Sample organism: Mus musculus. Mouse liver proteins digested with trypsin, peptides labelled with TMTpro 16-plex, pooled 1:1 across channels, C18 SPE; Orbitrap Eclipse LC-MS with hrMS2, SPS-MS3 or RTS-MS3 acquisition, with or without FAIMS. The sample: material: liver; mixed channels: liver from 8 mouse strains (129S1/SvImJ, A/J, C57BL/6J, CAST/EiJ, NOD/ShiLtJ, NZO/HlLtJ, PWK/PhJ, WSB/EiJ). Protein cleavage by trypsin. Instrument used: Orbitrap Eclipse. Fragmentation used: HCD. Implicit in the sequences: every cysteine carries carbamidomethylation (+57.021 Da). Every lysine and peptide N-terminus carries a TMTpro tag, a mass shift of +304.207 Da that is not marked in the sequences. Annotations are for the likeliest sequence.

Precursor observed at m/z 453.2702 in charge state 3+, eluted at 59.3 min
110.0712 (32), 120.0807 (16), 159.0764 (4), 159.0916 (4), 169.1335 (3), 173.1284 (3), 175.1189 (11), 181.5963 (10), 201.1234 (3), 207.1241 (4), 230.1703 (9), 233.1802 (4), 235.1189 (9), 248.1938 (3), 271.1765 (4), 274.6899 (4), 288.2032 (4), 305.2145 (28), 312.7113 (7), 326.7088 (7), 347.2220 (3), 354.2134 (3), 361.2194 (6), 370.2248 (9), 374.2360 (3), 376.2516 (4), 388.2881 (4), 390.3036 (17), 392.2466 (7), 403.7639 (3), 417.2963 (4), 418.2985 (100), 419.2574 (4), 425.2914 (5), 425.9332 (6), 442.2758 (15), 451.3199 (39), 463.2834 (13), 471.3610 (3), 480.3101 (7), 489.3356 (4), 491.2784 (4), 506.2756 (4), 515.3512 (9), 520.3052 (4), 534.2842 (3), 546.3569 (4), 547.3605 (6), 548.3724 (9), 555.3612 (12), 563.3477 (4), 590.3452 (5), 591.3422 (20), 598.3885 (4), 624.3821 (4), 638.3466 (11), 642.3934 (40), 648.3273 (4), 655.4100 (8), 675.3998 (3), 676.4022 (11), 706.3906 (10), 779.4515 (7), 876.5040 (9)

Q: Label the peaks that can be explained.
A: y1 175.1189 | y2 288.2032 | y4 506.2756 | y6 706.3906 | b1 418.2985 | b2 515.3512 | b3²⁺ 326.7088 | b4²⁺ 370.2248 | y2-NH3 271.1765 | y4-CH4SO 442.2758 | y5-CH4SO 555.3612 | y6-CH4SO 642.3934 | y7-CH4SO 779.4515 | y8-CH4SO 876.5040 | b4-H2O²⁺ 361.2194 | a1 390.3036 | H immonium 110.0712 | whole tag 305.2145

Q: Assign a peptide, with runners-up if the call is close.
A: LPHSLAM(+15.99)IR - confident, 99%

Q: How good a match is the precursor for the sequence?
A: Error in ppm: +1.1 (calculated m/z 453.2697).